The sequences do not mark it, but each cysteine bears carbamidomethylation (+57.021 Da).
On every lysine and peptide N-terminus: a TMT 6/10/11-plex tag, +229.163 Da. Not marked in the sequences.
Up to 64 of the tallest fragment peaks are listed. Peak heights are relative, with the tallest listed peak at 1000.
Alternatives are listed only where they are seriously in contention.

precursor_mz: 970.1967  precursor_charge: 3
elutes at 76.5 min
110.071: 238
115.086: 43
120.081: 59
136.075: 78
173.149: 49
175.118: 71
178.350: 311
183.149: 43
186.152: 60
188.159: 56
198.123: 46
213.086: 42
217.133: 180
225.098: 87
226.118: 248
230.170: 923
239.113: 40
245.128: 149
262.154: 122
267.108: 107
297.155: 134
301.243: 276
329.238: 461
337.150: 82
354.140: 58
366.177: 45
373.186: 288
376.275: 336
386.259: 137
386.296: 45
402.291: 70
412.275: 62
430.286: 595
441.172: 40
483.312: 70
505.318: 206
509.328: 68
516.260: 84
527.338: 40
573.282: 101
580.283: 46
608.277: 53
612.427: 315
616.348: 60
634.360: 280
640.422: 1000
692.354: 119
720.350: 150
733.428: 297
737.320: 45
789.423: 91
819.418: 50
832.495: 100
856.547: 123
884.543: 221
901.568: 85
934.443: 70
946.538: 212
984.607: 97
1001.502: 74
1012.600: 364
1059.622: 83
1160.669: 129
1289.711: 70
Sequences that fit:
1. VTPLPFQPQASSHETLNVVEEK (99%)
Elemental formula: C125[13C]8H212N30[15N]2O40; Precursor error: -2.2 ppm; Bonds covered: 15 of 21; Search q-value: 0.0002; From protein: Band 4.1-like protein 2 (Epb41l2, O70318); Order not fixed by the main ion series: P5-F6, P8-H13
Marked peaks: 640.422: b4 | 230.170: cleaved tag | 430.286: b2 | 329.238: b1 | 1012.600: b7 | 376.275: y1 | 612.427: a4 | 733.428: y4 | 373.186: internal PFQ | 634.360: y3 | 301.243: a1 | 226.118: internal QP | 110.071: imm(H) | 884.543: b6 | 946.538: y6 | 505.318: y2 | 217.133: internal PF-CO | 245.128: internal PF | 297.155: internal PQA | 1160.669: y8 | 856.547: a6 | 267.108: internal HE | 832.495: y5 | 984.607: a7 | 225.098: internal SH | 1059.622: y7 | 402.291: a2 | 1289.711: y9 | 509.328: b3-H2O | 412.275: b2-H2O | 616.348: y3-H2O | 120.081: imm(F) | 354.140: internal SHE | 608.277: internal PQASSH | 198.123: internal QP-CO | 239.113: internal HE-CO | 441.172: internal SSHE | 527.338: b3

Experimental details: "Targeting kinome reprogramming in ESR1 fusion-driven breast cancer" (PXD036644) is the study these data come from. Organisms in this study: Homo sapiens and Mus musculus. The sample: material: patient-derived xenograft tumor; clinical group: ER-positive breast cancer; fraction: 04. Enzymatic digestion was performed using trypsin. Which instrument and fragmentation? LTQ Orbitrap and HCD.